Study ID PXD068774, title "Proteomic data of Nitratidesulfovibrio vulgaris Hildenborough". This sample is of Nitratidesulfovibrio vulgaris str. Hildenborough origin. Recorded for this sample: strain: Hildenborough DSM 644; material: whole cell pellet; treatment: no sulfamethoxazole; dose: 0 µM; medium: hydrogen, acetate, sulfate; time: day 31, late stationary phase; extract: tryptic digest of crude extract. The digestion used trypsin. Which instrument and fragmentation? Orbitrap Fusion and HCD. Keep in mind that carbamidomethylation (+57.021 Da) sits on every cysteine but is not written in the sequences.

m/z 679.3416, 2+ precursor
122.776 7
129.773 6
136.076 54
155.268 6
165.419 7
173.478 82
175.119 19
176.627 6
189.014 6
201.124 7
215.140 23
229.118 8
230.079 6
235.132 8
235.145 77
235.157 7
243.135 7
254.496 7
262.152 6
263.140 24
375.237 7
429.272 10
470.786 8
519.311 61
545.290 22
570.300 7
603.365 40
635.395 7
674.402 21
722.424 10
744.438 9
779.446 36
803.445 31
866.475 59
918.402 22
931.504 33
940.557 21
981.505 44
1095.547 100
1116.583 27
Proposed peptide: VYNDSGSFLLSR - 99%
Mods: none | Chemical formula: C60H92N16O20 | Calculated monoisotopic mass: 1356.6674 Da | Intensity explained: 48% | Bond coverage: 9 of 11 | Precursor neutral mass: 1356.669 Da
Identified fragments: 136.076 -> imm. Y, 175.119 -> y1, 201.124 -> internal LS, 230.079 -> internal ND, 235.145 -> a2, 262.152 -> y2, 263.140 -> b2, 375.237 -> y3, 635.395 -> y5, 722.424 -> y6, 779.446 -> y7, 866.475 -> y8, 981.505 -> y9, 1095.547 -> y10
Probably co-isolated: LEGQQEAPFALR [z=2] - 243.135 -> b2, 603.365 -> y5, 674.402 -> y6, 803.445 -> y7, 931.504 -> y8, 1116.583 -> y10